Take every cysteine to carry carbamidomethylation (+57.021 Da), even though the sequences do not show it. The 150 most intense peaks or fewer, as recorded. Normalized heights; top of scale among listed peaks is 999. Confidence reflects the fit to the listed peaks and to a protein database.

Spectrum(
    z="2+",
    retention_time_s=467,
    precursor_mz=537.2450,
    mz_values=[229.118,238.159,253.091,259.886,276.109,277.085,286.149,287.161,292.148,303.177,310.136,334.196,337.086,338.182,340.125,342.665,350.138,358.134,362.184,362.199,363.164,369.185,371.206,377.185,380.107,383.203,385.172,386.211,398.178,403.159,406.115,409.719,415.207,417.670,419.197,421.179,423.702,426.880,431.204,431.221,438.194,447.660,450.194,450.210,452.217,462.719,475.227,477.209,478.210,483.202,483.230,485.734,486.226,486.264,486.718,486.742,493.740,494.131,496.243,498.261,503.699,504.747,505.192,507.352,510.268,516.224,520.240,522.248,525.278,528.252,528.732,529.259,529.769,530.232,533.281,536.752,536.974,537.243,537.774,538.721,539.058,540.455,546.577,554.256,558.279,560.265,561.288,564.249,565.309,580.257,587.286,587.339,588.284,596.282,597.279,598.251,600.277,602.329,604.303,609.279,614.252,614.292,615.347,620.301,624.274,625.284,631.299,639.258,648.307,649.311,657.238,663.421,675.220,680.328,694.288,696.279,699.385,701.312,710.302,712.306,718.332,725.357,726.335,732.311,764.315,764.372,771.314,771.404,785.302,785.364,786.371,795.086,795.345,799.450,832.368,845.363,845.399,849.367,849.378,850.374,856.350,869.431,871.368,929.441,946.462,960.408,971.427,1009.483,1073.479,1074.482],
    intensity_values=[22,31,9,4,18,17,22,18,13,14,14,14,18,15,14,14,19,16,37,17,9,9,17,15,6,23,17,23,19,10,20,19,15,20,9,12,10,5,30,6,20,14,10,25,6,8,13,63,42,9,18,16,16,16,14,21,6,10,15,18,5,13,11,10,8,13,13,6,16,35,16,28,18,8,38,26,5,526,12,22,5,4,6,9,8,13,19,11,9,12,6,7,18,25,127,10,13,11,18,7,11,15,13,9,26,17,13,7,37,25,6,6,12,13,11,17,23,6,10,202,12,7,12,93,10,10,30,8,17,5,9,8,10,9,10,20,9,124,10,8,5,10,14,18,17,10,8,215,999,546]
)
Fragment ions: 303.177 = y2 | 450.210 = y3 | 597.279 = y4 | 712.306 = y5 | 849.367 = y6 | 362.184 = b3 | 477.209 = b4 | 624.274 = b5 | 771.314 = b6 | 450.194 = b7^2+ | 286.149 = y2-NH3 | 386.211 = y3-CH4SO | 533.281 = y4-CH4SO | 580.257 = y4-NH3 | 648.307 = y5-CH4SO | 694.288 = y5-H2O | 785.364 = y6-CH4SO | 596.282 = a5 | 528.732 = p-NH3^2+ | 537.243 = p^2+ | 1073.479 = p | 478.210 = b4 13C | 649.311 = y5-CH4SO 13C | 850.374 = y6 13C | 1074.482 = p 13C
Peptide call: [-17.0265]-QIHDFM[+15.9949]QR - 99%
Mods: cyclisation to pyroglutamate on the N-terminus and oxidation on M6 | Calculated monoisotopic mass: 1072.4760 Da | Precursor error: -0.5 ppm | Share of listed intensity explained: 61% | Bond coverage: 6 of 7 | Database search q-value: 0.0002 | Order not shown by the fragments: Q1-I2

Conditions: The sample was prepared from Saccharomyces cerevisiae. Isolated vacuoles digested with the iST kit; label-free DDA-PASEF on a timsTOF Pro; searched against UniProt yeast with PEAKS Studio X at 1% FDR. Conditions of this sample: strain: BY4741; material: isolated vacuoles; genotype: wild type; time: stationary phase. For digestion, trypsin was used. Which instrument? timsTOF Pro.